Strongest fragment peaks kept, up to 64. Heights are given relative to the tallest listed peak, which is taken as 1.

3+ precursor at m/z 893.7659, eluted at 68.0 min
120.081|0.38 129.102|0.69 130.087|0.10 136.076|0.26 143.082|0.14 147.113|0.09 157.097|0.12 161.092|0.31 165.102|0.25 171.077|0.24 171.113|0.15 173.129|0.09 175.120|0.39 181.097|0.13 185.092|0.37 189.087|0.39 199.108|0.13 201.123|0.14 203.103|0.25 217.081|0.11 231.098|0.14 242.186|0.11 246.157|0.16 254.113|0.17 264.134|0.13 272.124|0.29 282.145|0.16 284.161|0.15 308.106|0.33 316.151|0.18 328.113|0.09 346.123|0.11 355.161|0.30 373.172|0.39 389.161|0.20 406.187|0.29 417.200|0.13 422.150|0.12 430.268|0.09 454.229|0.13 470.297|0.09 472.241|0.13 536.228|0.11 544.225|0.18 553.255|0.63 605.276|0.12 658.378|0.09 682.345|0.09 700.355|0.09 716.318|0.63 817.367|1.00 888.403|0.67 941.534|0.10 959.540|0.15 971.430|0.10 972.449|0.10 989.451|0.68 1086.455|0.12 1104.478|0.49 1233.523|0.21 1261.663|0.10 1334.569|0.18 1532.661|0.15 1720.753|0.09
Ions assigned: [(175.120, "y1 +R"), (246.157, "y2 +A"), (406.187, "y3 +C[+57.0215]"), (553.255, "y4 +F"), (716.318, "y5 +Y"), (817.367, "y6 +T"), (888.403, "y7 +A"), (989.451, "y8 +T"), (1104.478, "y9 +D"), (1233.523, "y10 +E"), (1334.569, "y11 +T"), (1532.661, "y13 +PT"), (1720.753, "y15 +TS"), (189.087, "b2 +TS"), (605.276, "b6"), (959.540, "b9 +LKI"), (389.161, "y3-NH3"), (536.228, "y4-NH3"), (544.225, "y9-NH3++"), (171.077, "b2-H2O"), (272.124, "b3-H2O"), (373.172, "b4-H2O"), (472.241, "b5-H2O"), (700.355, "b7-H2O"), (941.534, "b9-H2O"), (161.092, "a2"), (157.097, "internal-SP-CO"), (171.113, "internal-PT-CO"), (173.129, "internal-TV-CO"), (181.097, "internal-PT-H2O"), (185.092, "internal-SP"), (199.108, "internal-PT"), (201.123, "internal-TV"), (203.103, "internal-TT"), (217.081, "internal-DT"), (231.098, "internal-TE"), (242.186, "internal-LK"), (308.106, "internal-FC[+57.0215]"), (316.151, "internal-TVD"), (328.113, "internal-TED-H2O"), (346.123, "internal-TED"), (417.200, "internal-TTVD"), (430.268, "internal-KITS"), (470.297, "internal-DLKI"), (120.081, "Imm-F"), (136.076, "Imm-Y")]
Proposed sequence: TSTTVDLKITSPTTEDTATYFC[+57.0215]AR
Match confidence: secure, 99%
Modified residues: carbamidomethylation on C22
Mass error: +0.5 ppm
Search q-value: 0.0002
Order not shown by the fragments: T1-S2, T3-D6, L7-I9, T10-S11, P12-T13

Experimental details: Peptides were generated by digestion with trypsin. Spectra were acquired on Q Exactive.